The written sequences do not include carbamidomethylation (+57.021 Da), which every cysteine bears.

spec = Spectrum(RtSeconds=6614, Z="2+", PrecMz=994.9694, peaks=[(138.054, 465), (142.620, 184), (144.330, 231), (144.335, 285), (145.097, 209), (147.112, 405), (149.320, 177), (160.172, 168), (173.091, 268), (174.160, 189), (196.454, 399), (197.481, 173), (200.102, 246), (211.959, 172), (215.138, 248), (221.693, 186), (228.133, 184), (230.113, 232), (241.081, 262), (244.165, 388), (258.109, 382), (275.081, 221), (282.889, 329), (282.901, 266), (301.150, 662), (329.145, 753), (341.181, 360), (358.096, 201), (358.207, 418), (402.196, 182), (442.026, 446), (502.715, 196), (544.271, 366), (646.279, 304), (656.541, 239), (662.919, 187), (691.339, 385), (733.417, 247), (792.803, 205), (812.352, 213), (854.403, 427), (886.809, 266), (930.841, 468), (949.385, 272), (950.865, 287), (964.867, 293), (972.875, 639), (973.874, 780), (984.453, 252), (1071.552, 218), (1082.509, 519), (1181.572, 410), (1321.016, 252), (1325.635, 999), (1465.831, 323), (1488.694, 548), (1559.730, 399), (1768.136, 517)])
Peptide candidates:
  TAQEAYGSVVEYFGENPK: 99%
Mods: none; Molecular formula: C89H129N21O31; Theoretical neutral mass: 1987.9163 Da; Error: +4.0 ppm; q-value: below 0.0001; Organism: Sparus aurata; Neutral mass: 1987.924 Da
Annotation: 147.112 [y1] | 244.165 [y2] | 358.207 [y3] | 544.271 [y5] | 691.339 [y6] | 854.403 [y7] | 1082.509 [y9] | 1181.572 [y10] | 1325.635 [y12] | 1488.694 [y13] | 1559.730 [y14] | 173.091 [b2] | 301.150 [b3] | 341.181 [y3-NH3] | 646.279 [b6-H2O] | 145.097 [a2] | 329.145 [internal-AQE]

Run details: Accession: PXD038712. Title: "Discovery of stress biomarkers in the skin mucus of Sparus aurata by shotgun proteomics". The sample is from Sparus aurata. Recorded for this sample: material: skin mucus; treatment: hypoxia. enzyme=trypsin. Run on Q Exactive.